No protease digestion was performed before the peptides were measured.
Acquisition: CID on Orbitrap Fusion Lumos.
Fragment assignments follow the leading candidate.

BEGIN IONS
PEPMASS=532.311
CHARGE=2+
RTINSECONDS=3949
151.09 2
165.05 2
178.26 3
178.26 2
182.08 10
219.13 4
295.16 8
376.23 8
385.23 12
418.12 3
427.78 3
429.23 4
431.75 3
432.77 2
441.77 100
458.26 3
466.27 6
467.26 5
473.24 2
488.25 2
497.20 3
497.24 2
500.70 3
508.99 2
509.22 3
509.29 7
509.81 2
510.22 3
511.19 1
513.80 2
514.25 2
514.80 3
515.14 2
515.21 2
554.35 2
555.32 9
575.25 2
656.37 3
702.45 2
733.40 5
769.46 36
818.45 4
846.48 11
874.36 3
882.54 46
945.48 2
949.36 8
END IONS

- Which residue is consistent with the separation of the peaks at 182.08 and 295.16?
  The residue matching the gap of 113.08 is leucine or isoleucine (L/I), residue mass 113.08.

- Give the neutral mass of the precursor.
  Mass (neutral) 1062.607 Da, computed as (m/z − 1.00728) × 2.

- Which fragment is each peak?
  182.08 -> y1 | 295.16 -> y2 | 509.29 -> y4 | 555.32 -> b5 | 656.37 -> b6 | 769.46 -> b7 | 385.23 -> b7++ | 882.54 -> b8 | 441.77 -> b8++ | 376.23 -> b7-H2O++ | 432.77 -> b8-H2O++

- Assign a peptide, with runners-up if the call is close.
  RLDAVTLLY (0.99)

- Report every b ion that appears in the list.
  b5, b6, b7 and b8.

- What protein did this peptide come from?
  Solute carrier family 35 member E4 (SLC35E4, Q6ICL7), residues 214 to 222.